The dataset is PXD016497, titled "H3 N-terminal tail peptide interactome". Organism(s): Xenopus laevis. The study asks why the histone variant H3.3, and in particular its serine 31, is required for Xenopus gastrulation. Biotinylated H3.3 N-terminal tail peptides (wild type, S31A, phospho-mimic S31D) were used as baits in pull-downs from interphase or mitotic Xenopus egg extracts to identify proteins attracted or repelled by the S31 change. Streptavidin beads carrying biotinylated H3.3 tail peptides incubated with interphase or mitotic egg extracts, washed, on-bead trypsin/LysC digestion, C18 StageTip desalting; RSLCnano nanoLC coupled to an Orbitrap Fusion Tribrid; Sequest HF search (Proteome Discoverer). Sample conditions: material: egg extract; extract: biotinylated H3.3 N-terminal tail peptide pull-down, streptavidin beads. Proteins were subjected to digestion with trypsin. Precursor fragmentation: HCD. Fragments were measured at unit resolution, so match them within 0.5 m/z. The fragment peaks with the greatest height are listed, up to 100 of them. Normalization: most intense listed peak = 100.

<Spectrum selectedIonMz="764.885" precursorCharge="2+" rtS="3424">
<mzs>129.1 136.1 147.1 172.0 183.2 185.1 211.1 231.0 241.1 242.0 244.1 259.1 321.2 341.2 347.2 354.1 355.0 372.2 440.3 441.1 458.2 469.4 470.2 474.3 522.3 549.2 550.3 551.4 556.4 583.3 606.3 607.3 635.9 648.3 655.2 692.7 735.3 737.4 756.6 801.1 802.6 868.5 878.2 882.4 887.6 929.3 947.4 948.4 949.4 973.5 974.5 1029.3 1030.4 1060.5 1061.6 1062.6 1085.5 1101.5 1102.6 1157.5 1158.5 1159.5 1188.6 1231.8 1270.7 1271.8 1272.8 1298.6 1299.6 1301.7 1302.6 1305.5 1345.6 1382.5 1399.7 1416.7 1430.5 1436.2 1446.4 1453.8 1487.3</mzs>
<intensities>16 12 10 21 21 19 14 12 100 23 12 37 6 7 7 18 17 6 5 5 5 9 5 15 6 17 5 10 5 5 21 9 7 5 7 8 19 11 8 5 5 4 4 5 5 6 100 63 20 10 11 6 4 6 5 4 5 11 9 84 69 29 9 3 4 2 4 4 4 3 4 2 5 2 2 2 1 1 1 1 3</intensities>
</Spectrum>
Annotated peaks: y(1)-H2O at 129.1, y(1) at 147.1, b(2) at 172.0, a(3) or y(2)-NH3 at 231.0, b(3)-H2O at 241.1, b(3) at 259.1, b(4)-H2O at 354.1, b(4) at 372.2, b(5) at 469.4, y(9)(2+) at 474.3, y(5) at 549.2, y(5) 13C at 550.3, y(6) at 606.3, y(6) 13C at 607.3, y(12)(2+) at 635.9, y(7) at 735.3, y(9)-H2O at 929.3, y(9) at 947.4, y(9) 13C at 948.4, y(11) at 1157.5, y(11) 13C at 1158.5, y(12) at 1270.7, y(12) 13C at 1271.8, b(14) at 1382.5
Likeliest peptide: NGSLPIPDEGPGFTK (0.99)
Modifications: none
Molecular formula: C68H105N17O23
Explained intensity: 61%
Bonds covered: 9 of 14
Species: Xenopus laevis